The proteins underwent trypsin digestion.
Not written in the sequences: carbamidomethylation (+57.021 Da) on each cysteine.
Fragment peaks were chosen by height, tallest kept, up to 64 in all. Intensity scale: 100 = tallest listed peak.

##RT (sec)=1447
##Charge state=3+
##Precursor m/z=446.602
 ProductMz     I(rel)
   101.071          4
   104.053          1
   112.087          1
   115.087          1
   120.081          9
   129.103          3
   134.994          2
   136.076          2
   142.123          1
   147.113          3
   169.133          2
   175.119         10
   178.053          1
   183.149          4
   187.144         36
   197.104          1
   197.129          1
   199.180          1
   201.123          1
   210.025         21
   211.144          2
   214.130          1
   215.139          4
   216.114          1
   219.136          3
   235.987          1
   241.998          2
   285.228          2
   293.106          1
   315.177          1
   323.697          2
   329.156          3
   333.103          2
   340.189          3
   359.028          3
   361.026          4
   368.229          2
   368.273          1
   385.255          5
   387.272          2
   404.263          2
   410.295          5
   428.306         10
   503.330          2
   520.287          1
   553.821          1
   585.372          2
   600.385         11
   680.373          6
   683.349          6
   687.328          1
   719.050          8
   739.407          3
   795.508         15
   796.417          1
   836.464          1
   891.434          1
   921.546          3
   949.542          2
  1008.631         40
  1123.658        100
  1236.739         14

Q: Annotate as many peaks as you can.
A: 112.087: imm(R-NH3); 175.119: y(1); 183.149: int PL-CO; 187.144: a(2); 197.129: b(2)-H2O; 201.123: int TV; 211.144: int PL; 214.130: int GR; 215.139: b(2); 329.156: int DGR; 368.229: y(3)-NH3; 385.255: y(3); 553.821: y(10)-NH3²⁺; 585.372: y(5); 795.508: y(7); 836.464: b(8)-H2O; 1008.631: y(9); 1123.658: y(10); 1236.739: y(11)

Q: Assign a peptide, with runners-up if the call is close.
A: TLDGRPLTVPLR - 0.99

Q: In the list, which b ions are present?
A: b2.